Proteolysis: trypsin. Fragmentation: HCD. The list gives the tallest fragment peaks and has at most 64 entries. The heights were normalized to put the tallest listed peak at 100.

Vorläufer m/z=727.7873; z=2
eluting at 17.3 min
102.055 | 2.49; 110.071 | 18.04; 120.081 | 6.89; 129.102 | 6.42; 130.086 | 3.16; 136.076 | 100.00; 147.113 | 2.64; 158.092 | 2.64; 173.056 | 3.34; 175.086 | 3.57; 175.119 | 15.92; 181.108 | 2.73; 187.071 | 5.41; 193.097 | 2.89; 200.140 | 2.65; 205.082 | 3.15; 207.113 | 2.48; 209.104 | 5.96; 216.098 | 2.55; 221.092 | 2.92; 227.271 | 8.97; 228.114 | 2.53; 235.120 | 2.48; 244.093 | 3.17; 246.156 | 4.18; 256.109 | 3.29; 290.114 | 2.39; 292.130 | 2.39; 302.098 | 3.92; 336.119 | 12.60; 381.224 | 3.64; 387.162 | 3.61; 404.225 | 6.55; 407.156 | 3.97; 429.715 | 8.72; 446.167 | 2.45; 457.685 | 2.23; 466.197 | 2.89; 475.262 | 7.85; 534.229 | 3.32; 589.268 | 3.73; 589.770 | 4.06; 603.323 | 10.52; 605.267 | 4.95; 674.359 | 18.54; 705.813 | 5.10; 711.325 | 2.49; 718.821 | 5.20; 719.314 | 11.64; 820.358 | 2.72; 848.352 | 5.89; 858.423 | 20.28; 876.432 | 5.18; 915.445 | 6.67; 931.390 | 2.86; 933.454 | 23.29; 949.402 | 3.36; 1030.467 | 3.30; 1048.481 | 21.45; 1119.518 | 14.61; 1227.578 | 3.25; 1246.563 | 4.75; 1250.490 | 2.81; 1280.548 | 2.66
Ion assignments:
205.082	y2 +AD
387.162	b3 +RDD
534.229	b4 +F
605.267	b5 +A
719.314	b6 +N
848.352	b7 +E
949.402	b8 +T
1250.490	b11 +ADD
187.071	y2-H2O
302.098	y3-H2O
931.390	b8-H2O
466.197	b8-H2O 2+
820.358	a7
102.055	imm E
120.081	imm F
Sequence: RDDFANETADDAD
Probability: 0.90
PTMs: none
Calculated mass: 1453.5593 Da
Mass error: +0.5 ppm
Explained intensity: 14%
Bond coverage: 7 of 12
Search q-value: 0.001
Measured neutral mass: 1453.560 Da
Specificity: one end was not made by the enzyme